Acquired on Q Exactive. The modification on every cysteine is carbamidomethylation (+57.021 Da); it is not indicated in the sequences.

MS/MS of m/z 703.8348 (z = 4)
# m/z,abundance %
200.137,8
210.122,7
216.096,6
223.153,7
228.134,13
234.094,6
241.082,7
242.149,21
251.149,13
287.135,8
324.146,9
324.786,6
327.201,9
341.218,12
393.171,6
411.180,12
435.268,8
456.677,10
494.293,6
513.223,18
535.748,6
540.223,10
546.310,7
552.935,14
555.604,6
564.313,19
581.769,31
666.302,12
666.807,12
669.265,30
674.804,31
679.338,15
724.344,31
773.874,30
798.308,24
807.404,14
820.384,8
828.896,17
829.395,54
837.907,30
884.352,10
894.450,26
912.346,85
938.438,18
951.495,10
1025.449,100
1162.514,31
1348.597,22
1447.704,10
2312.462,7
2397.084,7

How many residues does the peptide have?
22 residues long.

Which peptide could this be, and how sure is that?
- HLCEEENLLQVVWHSMQDEFIR, probability 99%

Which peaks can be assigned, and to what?
200.137 is int. NL-CO, 223.153 is a2, 228.134 is int. NL, 242.149 is int. LQ, 251.149 is b2, 324.146 is int. WH, 327.201 is int. QVV, 341.218 is int. NLL, 393.171 is b3-H2O, 411.180 is b3, 435.268 is y3, 456.677 is b7++, 513.223 is b8++, 540.223 is b4, 546.310 is y4-H2O, 564.313 is y4, 581.769 is y9++, 666.302 is y10-NH3++, 666.807 is y10-NH3++ iso1, 669.265 is b5, 674.804 is y10++, 679.338 is y5, 724.344 is y11++, 773.874 is y12++, 798.308 is b6, 807.404 is y6, 828.896 is y13-H2O++, 829.395 is y13-NH3++, 837.907 is y13++, 884.352 is a7, 894.450 is b14++, 912.346 is b7, 938.438 is y7, 1025.449 is b8, 1162.514 is y9, 1348.597 is y10, 1447.704 is y11

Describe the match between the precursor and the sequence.
The calculated m/z comes out at 703.8350, for an error of -0.3 ppm.

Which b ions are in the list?
b2, b3, b4, b5, b6, b7, b8 and b14.

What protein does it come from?
Exocyst complex component 1 (EXOC1, Q9NV70), residues 835 to 856.